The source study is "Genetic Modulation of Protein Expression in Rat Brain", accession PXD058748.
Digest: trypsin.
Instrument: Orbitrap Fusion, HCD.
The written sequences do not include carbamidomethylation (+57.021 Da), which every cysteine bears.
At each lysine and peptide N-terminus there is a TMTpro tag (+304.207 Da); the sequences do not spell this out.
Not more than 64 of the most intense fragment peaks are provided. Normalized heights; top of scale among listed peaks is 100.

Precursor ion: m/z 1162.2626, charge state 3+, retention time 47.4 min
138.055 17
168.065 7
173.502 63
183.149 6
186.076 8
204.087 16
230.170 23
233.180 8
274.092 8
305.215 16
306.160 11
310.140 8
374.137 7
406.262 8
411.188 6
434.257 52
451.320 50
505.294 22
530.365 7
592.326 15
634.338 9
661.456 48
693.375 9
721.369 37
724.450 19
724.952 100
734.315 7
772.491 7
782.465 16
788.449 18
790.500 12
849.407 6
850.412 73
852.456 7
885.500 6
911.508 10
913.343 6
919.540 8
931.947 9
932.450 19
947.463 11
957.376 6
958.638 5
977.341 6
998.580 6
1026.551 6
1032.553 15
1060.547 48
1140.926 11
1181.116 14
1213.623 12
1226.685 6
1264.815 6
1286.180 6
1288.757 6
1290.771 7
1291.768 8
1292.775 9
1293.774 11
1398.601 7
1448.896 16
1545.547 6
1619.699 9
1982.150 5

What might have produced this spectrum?
EASEEPLPM[+15.9949]ETEEEDPKEEPIK 0.99

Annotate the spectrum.
305.22 tag ion; 374.14 PM[+15.9949]E internal; 406.26 a1; 434.26 b1; 451.32 y1; 505.29 b2; 530.37 PK internal; 592.33 b3; 661.46 y3; 693.38 a4; 721.37 b4; 724.95 y7++; 772.49 y4-H2O; 782.47 y8++; 788.45 PKEE internal; 790.50 y4; 850.41 b5; 885.50 PKEEP internal; 911.51 y10++; 919.54 y5; 947.46 b6; 998.58 PKEEPI internal; 1026.55 y12++; 1032.55 a7; 1060.55 b7; 1140.93 precursor-CH4SO+++; 1448.90 y7

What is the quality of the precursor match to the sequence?
The m/z calculates to 1162.2618, so the error is +0.7 ppm.

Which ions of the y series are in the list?
y1, y3, y4, y5, y7, y8, y10 and y12.

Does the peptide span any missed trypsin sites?
Yes; the enzyme missed 1, after K17.

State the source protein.
Transcription elongation regulator 1 (Tcerg1, A0ABK0LU61), residues 490 to 511.